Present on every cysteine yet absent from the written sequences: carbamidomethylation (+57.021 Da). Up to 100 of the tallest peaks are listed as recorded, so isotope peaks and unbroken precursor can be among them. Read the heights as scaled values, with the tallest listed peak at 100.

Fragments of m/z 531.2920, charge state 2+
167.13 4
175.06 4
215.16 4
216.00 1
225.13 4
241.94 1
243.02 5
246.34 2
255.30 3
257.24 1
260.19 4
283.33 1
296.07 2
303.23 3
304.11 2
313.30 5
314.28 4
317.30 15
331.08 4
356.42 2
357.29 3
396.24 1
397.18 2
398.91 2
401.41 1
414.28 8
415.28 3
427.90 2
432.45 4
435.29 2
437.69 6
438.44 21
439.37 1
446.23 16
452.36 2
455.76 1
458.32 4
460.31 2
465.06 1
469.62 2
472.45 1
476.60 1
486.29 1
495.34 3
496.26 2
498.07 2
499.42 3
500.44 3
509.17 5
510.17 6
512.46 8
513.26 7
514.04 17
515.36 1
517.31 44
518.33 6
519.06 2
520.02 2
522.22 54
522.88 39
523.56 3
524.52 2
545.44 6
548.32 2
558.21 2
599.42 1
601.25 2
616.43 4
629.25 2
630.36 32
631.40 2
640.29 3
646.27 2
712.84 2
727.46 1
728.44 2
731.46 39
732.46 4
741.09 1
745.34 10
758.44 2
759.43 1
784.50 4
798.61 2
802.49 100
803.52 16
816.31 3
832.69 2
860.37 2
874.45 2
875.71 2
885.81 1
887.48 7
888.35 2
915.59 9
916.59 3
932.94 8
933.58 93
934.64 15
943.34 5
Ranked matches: {"KMATLAEAAR": "99%"}
Mods: none | Molecular formula: C44H80N14O14S | Precursor mass error: -0.4 ppm | Matched intensity: 66% | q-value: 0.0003 | Observed mass: 1060.569 Da
Ions assigned: 802.49 = y8, 933.58 = y9, 522.22 = parent-H2O²⁺, 517.31 = y5, 731.46 = y7, 630.36 = y6, 803.52 = y8 iso1, 446.23 = y4, 317.30 = y3, 934.64 = y9 iso1, 745.34 = b7, 915.59 = y9-H2O, 414.28 = b4-H2O, 887.48 = b9, 518.33 = y5 iso1, 545.44 = b5, 313.30 = b3-H2O, 175.06 = y1, 784.50 = y8-H2O, 260.19 = b2, 616.43 = b6, 732.46 = y7 iso1, 303.23 = a3, 631.40 = y6 iso1, 246.34 = y2, 888.35 = b9 iso1

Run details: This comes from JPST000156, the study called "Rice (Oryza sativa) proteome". The biological source of the sample is Oryza sativa. Experimental condition: material: undifferentiated cultured cells; extract: tryptic digest. Enzyme used for proteolysis: trypsin. Source instrument: LTQ Orbitrap. Low-resolution MS/MS; allow 0.5 m/z on fragment masses.